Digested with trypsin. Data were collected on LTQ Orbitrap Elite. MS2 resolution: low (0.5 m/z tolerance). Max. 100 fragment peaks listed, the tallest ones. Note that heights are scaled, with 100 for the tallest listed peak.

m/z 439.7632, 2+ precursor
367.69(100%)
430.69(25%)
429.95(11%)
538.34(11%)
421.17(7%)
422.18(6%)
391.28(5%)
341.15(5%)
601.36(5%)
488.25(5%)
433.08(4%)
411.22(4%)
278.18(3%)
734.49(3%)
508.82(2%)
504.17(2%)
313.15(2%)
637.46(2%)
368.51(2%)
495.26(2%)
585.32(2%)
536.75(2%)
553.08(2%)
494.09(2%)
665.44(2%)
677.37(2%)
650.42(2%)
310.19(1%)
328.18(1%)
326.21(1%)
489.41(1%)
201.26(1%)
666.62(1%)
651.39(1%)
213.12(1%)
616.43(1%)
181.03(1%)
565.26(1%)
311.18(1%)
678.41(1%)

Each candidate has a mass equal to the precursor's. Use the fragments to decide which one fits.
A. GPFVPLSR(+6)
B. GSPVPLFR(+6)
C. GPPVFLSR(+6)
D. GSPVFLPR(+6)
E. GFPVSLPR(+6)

The answer is D.

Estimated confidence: 99%
Peak annotations:
y2	278.18
a4	313.15
b4	341.15
y6 2+	367.69
y3	391.28
y7 2+	411.22
prec-H2O 2+	430.69
b5	488.25
b5 M+1	489.41
y4	538.34
b6	601.36
y5	637.46
y6	734.49